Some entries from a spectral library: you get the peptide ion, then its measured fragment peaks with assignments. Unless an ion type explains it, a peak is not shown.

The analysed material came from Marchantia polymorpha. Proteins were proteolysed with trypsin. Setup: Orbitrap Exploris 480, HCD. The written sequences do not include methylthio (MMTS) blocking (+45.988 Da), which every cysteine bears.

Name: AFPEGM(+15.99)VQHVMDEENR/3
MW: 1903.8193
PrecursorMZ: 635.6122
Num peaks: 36
120.081 100 imm(F)
175.119 12 y1
191.118 85 a2
199.107 34 PE-CO internal
205.064 6 GM(+15.99) internal
219.112 15 b2
227.103 22 PE internal
228.134 5 VQ internal
284.124 13 PEG internal
289.161 21 y2
365.192 5 VQH internal
418.204 13 y3
431.159 13 PEGM(+15.99) internal
515.222 10 y8 2+
529.236 7 y4-H2O
530.227 6 PEGM(+15.99)V internal
547.247 22 y4
562.910 22 y14 3+
563.246 24 y14 3+ isotope
570.247 8 y9-H2O 2+
570.745 10 y9-NH3 2+
579.257 17 y9 2+
658.287 14 PEGM(+15.99)VQ internal
662.274 25 y5
730.814 22 y12 2+
731.318 23 y12 2+ isotope
763.337 21 y13-CH4SO 2+
793.313 84 y6
795.338 34 y13 2+
811.864 23 y14-CH4SO 2+
843.864 15 y14 2+
844.364 17 y14 2+ isotope
892.380 48 y7
1029.441 41 y8
1140.479 9 y9-NH3
1157.500 18 y9
Certainty: confident

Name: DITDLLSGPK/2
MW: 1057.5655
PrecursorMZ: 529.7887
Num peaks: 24
129.102 5 y1-H2O
147.112 3 y1
155.081 1 GP internal
189.087 1 TD-CO internal
197.128 1 IT-H2O internal
201.123 100 a2
215.138 2 IT internal
217.082 3 TD internal
226.155 2 y2-H2O
229.118 13 b2
244.165 8 y2
284.160 1 y3-NH3
301.187 12 y3
312.155 1 b3-H2O
330.165 4 b3
370.208 1 y4-H2O
388.218 16 y4
445.192 2 b4
501.302 9 y5
520.784 2 precursor-H2O 2+
614.386 13 y6
729.413 16 y7
812.451 3 y8-H2O
830.460 61 y8
Certainty: confident